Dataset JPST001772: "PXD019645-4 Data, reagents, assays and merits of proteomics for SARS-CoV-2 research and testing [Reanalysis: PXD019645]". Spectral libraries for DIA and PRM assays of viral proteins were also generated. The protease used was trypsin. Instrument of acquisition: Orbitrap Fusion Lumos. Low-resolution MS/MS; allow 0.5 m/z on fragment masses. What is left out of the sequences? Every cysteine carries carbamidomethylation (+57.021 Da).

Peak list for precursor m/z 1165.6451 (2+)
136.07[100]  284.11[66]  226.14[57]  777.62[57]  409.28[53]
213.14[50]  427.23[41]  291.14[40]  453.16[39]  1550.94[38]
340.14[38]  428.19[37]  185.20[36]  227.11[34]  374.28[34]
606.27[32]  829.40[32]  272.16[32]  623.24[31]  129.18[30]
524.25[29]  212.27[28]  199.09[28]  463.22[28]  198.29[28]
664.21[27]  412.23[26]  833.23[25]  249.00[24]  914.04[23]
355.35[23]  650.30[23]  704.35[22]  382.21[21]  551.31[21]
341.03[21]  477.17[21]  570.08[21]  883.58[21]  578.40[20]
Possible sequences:
1. VLAAPQNSPVGPGLSISQLAASPR, tentative
Neutral mass: 2329.276 Da
Assigned peaks:
284.11: b3
213.14: b2
185.20: a2
829.40: y8
272.16: y2
412.23: y4-H2O
355.35: b4